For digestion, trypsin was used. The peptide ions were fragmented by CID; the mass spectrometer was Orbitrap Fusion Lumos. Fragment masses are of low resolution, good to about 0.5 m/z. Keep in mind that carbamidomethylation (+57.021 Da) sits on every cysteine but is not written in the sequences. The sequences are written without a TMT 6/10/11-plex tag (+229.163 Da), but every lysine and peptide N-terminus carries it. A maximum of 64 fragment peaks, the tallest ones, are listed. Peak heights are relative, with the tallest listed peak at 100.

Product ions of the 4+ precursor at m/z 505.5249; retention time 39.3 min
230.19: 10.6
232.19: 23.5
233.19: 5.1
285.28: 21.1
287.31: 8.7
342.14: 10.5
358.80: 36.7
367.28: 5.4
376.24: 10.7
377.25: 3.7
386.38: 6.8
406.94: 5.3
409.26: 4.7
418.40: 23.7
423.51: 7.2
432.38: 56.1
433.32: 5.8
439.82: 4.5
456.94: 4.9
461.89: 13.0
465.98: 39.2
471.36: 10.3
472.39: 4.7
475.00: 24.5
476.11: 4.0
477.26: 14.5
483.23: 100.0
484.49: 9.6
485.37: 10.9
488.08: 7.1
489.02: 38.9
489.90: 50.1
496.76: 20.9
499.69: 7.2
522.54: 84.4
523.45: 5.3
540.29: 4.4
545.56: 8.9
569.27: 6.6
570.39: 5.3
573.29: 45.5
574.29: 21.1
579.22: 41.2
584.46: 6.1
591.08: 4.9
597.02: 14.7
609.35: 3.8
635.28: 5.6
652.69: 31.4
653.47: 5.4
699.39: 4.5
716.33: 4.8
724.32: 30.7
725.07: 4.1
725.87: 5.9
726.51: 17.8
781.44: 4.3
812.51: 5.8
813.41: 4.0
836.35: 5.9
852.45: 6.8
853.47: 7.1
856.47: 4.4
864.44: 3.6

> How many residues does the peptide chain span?
13 residues in total.

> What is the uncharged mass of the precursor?
From (m/z − 1.00728) × 4 we get 2018.070 Da.

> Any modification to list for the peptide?
Yes. To report: oxidation on M4.

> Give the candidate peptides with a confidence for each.
HSDM[Oxidation]FLLKPEDGR
Match confidence: 99%

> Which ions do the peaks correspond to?
232.19 = y2 | 573.29 = y5 | 287.31 = y5^2+ | 465.98 = y6^2+ | 522.54 = y7^2+ | 579.22 = y8^2+ | 652.69 = y9^2+ | 725.87 = y10^2+ | 484.49 = y10^3+ | 367.28 = b1 | 569.27 = b3 | 285.28 = b3^2+ | 716.33 = b4 | 358.80 = b4^2+ | 432.38 = b5^2+ | 489.02 = b6^2+ | 545.56 = b7^2+ | 724.32 = b8^2+ | 483.23 = b8^3+ | 597.02 = b11^3+ | 574.29 = y5 isotope

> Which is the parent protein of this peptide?
Kelch domain-containing protein 4 (KLHDC4, Q8TBB5), residues 265 to 277.

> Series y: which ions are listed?
y2, y5, y6, y7, y8, y9 and y10.

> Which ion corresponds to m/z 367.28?
m/z 367.28 corresponds to b1, i.e. the first residue (H), charge 1+.